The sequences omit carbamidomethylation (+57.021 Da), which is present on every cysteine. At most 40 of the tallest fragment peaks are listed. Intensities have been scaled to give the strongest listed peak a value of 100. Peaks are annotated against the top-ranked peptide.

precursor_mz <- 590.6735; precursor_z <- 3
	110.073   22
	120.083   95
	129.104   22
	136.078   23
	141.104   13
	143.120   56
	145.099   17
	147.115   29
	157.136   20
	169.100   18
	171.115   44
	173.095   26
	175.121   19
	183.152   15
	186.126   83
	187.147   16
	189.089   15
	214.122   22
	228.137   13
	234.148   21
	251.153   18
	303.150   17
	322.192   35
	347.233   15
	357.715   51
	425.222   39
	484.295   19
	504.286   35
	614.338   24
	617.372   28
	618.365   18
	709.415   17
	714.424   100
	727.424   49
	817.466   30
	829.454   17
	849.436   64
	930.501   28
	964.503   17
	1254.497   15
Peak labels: imm H (110.073) | imm Y (136.078) | y1 (175.121) | b2 (251.153) | y6^2+ (357.715) | y4 (504.286) | b5 (614.338) | y5 (617.372) | b6-H2O (709.415) | y6 (714.424) | b6 (727.424) | y7 (829.454) | y8 (930.501)
Assignment: LHTVYLITDPIESIR
How sure: very high
Alternative assignments: none in contention
Modified residues: none
Monoisotopic mass: 1768.9723 Da
Precursor error: +14.9 ppm
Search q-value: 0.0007
Protein: DUF1361 domain-containing protein (RAK27_08250, A0AAW9K5J1)
Location: 166-180
Neutral mass: 1768.999 Da
Stretches of unproven order: L1-H2, T3-Y5, E12-I14

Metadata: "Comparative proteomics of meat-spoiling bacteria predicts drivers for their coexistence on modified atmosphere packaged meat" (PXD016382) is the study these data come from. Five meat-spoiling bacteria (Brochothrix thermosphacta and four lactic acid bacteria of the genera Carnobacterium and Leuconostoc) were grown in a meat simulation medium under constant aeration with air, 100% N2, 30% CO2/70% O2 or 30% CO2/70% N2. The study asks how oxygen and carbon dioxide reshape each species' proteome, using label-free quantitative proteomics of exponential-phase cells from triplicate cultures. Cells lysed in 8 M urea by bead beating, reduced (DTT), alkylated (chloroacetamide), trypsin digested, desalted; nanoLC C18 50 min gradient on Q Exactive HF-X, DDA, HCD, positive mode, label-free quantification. Experimental condition: material: bacterial cells; medium: meat simulation medium; time: exponential growth phase. Proteins were subjected to digestion with trypsin. Fragmentation was carried out by HCD, with Q Exactive HF-X as the instrument.